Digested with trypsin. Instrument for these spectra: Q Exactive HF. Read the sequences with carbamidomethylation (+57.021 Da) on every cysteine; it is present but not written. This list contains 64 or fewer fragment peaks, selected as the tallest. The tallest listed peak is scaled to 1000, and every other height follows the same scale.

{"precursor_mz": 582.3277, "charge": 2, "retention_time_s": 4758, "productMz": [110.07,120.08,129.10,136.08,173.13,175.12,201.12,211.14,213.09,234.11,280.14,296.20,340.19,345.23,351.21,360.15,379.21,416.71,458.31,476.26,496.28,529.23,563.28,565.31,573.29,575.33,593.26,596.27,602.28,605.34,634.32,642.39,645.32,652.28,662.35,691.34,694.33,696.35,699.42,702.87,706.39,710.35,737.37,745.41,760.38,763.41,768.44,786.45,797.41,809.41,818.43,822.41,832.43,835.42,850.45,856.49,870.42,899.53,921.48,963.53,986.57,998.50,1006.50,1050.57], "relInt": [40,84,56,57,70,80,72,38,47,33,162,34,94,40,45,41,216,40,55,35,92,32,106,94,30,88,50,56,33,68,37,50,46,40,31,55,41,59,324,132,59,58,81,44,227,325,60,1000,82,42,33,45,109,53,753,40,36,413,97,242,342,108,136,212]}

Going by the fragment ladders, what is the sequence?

Precursor at m/z 582.3277 and 2+, hence neutral mass 1162.641 Da.

y series | from C-terminus | start H2O + H+ (19.018):
y1 175.12: +156.10 = R
y3 345.23: +170.11 = possibly A + V, or G + L/I (order not shown)
y4 458.31: +113.08 = L/I
y5 605.34: +147.03 = M(+15.99)
y6 706.39: +101.05 = T
y7 763.41: +57.02 = G
y8 850.45: +87.04 = S
y9 963.53: +113.08 = L/I
y10 1050.57: +87.04 = S
From the last y ion to the whole peptide (MH+): 113.08 = L/I

What the steps support is LSLSGTM[+15.9949]L[gap 170.11]R; they leave the rest open. L is written for L/I.

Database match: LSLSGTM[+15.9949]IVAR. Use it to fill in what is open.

- VA: calculated 170.106, observed 170.11
Peptide mass: 1162.638 Da (calculated).

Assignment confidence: confident, 99%
Labelled peaks: 173.13 (a2+); 175.12 (y1+); 201.12 (b2+); 296.20 (b3-H2O+); 345.23 (y3+); 458.31 (y4+); 605.34 (y5+); 699.42 (y7-CH4SO+); 706.39 (y6+); 745.41 (y7-H2O+); 763.41 (y7+); 786.45 (y8-CH4SO+); 832.43 (y8-H2O+); 850.45 (y8+); 899.53 (y9-CH4SO+); 963.53 (y9+); 986.57 (y10-CH4SO+); 1050.57 (y10+)